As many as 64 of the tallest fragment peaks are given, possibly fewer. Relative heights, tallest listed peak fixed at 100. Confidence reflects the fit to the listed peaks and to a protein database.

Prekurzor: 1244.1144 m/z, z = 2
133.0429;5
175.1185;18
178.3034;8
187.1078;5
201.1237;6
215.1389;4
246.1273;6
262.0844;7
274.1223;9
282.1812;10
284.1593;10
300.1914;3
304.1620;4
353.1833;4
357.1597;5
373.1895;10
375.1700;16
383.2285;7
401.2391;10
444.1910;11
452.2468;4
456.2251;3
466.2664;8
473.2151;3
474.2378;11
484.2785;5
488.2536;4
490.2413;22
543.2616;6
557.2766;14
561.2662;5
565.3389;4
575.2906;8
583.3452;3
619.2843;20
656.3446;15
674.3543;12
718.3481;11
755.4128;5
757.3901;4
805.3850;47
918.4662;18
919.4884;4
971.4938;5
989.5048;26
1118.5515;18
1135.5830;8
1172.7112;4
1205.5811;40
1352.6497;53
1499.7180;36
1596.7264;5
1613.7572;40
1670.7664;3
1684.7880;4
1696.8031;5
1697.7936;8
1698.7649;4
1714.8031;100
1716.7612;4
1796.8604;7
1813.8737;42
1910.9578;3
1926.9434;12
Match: VSLTC[+57.0215]LVTNFFSEAISVEWER (prob. 0.99)
PTMs: carbamidomethylation on C5 | Bonds covered: 19 of 20 | Observed mass: 2486.214 Da
Annotation:
1714.80  y14
1352.65  y11
805.39  y6
1813.87  y15
1205.58  y10
1613.76  y13
1499.72  y12
989.50  y8
490.24  y3
619.28  y4
918.47  y7
175.12  y1
1118.55  y9
375.17  int. LTC[+57.0215]
656.34  b6-H2O
674.35  b6
1926.94  y16
474.24  int. TC[+57.0215]LV
718.35  y5
282.18  b3-H2O
373.19  int. C[+57.0215]LV
401.24  b4
274.12  int. C[+57.0215]L
1697.79  y14-NH3
1135.58  b10
262.08  int. TC[+57.0215]
383.23  b4-H2O
1796.86  y15-NH3
543.26  b5-H2O
201.12  int. SL
246.13  int. C[+57.0215]L-CO
357.16  int. LTC[+57.0215]-H2O
1696.80  y14-H2O
755.41  b7-H2O
971.49  b9-NH3
1596.73  y13-NH3
561.27  b5
133.04  C(cam) immonium
187.11  b2
304.16  y2
215.14  int. LT
488.25  int. LTC[+57.0215]L
300.19  b3
473.22  y3-NH3

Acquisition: The sample material stems from Homo sapiens. Sample details: strain: HepG2; material: cells; genotype: ectopic expression of FLAG-tagged insulin receptor; extract: anti-FLAG immunoprecipitate of insulin receptor, on-bead trypsin digest. Protein cleavage by trypsin. MS2 spectra: HCD, acquired on Orbitrap Fusion Lumos.